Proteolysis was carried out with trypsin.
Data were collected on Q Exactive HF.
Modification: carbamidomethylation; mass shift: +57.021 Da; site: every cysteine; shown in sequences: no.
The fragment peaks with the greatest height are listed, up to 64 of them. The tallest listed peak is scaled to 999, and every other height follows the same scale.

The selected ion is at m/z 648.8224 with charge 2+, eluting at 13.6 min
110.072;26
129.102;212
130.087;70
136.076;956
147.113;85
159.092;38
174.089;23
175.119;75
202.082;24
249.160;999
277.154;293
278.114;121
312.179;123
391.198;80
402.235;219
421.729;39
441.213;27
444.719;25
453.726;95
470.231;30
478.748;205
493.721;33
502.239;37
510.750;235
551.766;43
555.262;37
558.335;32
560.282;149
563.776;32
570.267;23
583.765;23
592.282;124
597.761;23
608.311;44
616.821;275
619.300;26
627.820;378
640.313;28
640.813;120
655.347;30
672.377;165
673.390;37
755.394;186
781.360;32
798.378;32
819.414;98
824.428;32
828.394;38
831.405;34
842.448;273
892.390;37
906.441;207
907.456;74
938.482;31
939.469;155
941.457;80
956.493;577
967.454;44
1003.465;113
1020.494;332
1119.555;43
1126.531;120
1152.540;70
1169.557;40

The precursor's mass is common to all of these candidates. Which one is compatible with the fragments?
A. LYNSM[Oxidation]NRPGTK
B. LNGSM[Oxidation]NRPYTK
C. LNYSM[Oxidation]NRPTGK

The answer is A. Counting the matched b and y ions gives 12 for A, 2 for B and 9 for C.

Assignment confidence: firm, 99%
Identified fragments: 249.160: a2; 136.076: immonium Y; 956.493: y9-CH4SO; 1020.494: y9; 277.154: b2; 616.821: precursor-CH4SO++; 842.448: y8-CH4SO; 510.750: y9++; 402.235: y4; 129.102: y1-H2O; 906.441: y8; 478.748: y9-CH4SO++; 672.377: y6; 560.282: y10-CH4SO++; 592.282: y10++; 278.114: int YN; 1003.465: y9-NH3; 819.414: y7; 453.726: y8++; 147.113: y1; 391.198: b3; 130.087: y1-NH3; 1119.555: y10-CH4SO; 421.729: y8-CH4SO++; 502.239: y9-NH3++; 831.405: b7-CH4SO; 558.335: y5; 655.347: y6-NH3; 640.313: precursor-NH3++; 444.719: y8-H2O++; 202.082: int NS; 583.765: y10-NH3++; 174.089: int NS-CO